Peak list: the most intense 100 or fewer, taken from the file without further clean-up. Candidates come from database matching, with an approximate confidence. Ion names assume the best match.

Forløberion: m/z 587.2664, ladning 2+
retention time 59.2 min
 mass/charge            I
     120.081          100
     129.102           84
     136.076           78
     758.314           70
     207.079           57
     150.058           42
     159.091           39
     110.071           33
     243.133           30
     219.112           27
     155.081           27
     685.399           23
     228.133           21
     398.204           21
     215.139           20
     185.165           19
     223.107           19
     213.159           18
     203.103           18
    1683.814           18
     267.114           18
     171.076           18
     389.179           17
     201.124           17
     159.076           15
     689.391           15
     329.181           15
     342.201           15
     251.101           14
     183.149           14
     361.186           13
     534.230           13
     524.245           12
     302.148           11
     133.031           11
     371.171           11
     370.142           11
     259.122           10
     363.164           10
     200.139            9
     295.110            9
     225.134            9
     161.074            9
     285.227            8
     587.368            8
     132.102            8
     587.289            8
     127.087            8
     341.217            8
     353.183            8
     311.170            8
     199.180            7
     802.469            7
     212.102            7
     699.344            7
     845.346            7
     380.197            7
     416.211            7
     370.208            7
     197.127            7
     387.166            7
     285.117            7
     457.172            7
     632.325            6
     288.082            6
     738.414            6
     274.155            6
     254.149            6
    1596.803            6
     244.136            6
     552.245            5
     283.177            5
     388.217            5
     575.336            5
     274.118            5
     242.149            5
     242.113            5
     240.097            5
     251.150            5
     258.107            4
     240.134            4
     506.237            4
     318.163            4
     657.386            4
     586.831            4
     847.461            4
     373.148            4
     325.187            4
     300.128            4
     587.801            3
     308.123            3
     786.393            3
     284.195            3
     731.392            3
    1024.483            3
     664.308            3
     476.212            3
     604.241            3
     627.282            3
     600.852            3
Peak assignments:
imm. F: 120.081
imm. Y: 136.076
y1: 150.058
a3: 200.139
y2: 207.079
b3: 228.133
internal SPG: 242.113
internal PGF: 302.148
internal SYG: 308.123
b4-H2O: 311.170
b4: 329.181
y3: 370.142
a5: 388.217
internal SPGF: 389.179
b5-H2O: 398.204
b5: 416.211
y4: 457.172
internal PGFSY: 552.245
y5: 604.241
b8-H2O: 699.344
y7: 758.314
y8: 845.346
Suggested sequence: GGLTSPGFSYGM [0.99]
Elemental formula: C52H76N12O17S; Calculated monoisotopic mass: 1172.5172 Da; Intensity explained: 37%; Backbone bonds with an ion: 8 of 11; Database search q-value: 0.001; Precursor neutral mass: 1172.518 Da

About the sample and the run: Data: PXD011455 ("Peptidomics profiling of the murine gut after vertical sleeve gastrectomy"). The origin of the sample is Mus musculus. Sample conditions: extract: 80% acetonitrile supernatant, HLB solid phase extraction, reduced and alkylated peptides. No digest: the peptides were measured without adding a protease. Instrument = Q Exactive.